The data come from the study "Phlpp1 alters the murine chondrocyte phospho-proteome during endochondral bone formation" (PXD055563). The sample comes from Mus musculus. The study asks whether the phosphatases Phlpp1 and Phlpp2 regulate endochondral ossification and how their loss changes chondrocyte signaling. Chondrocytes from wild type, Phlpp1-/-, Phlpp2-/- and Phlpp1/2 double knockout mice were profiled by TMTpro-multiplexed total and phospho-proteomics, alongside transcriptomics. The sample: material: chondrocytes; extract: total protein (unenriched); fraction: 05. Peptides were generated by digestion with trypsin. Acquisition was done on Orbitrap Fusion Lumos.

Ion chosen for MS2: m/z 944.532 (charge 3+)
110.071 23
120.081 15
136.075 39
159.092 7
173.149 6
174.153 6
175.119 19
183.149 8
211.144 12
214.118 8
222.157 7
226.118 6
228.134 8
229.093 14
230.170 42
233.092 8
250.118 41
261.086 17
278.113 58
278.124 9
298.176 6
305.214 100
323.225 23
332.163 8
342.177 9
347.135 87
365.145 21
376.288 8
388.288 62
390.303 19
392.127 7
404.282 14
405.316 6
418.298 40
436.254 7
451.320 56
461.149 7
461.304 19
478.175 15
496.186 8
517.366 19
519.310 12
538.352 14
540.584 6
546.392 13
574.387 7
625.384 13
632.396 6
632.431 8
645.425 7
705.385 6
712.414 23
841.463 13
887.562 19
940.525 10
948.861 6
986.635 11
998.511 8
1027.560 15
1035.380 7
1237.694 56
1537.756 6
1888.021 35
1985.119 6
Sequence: NYSMIVNNLLK(+304.21)PISVESSSK(+304.21) (0.99)
Modifications: a TMTpro tag on K11 and a TMTpro tag on K20
Monoisotopic mass: 2830.5760 Da
Explained intensity: 56%
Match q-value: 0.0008
Measured neutral mass: 2830.574 Da
Order taken from the database: N1-Y2, I5-K11, P12-I13
Peak identities: 136.075: immonium Y, 183.149: internal PI-CO, 211.144: internal PI, 214.118: internal VN, 228.134: internal NL, 229.093: internal NN, 250.118: a2, 261.086: b2-NH3, 278.113: b2, 298.176: internal PIS, 305.214: whole tag, 332.163: internal SMI, 342.177: internal NNL, 347.135: b3-H2O, 365.145: b3, 451.320: y1, 478.175: b4-H2O, 496.186: b4, 538.352: y2, 546.392: internal LK(+304.21), 625.384: y3, 712.414: y4, 841.463: y5, 940.525: y6, 1027.560: y7, 1237.694: y9